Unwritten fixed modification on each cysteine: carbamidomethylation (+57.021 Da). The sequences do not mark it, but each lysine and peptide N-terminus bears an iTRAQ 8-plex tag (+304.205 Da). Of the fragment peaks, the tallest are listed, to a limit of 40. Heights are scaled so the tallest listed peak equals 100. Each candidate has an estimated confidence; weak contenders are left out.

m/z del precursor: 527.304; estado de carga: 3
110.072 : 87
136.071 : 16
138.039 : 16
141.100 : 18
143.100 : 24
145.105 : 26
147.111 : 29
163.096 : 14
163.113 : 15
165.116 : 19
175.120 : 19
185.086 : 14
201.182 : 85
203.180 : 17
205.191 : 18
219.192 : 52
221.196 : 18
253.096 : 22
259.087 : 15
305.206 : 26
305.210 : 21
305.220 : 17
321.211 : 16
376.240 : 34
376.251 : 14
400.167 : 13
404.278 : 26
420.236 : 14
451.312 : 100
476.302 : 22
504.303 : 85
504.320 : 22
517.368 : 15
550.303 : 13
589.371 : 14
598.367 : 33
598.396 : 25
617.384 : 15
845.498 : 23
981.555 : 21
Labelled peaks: 451.31 y1 +K, 598.40 y2 +F, 376.25 b1 +A, 504.30 b2 +Q, 617.38 b3 +I, 845.50 b5 +ID, 476.30 a2, 110.07 Imm-H, 305.21 intact tag
Best candidate: AQIIDHFK - 0.65; AQLIDHFK - 0.30
Leucine and isoleucine cannot be told apart here.
Observed mass: 1578.890 Da

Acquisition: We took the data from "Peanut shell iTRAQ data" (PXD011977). Sample organism: Arachis hypogaea. Conditions of this sample: run type: fraction series; material: shell; extract: high-pH reversed-phase peptide fraction; itraq channels: mixed treatment conditions. The sample was digested using trypsin. Spectra from TripleTOF 5600.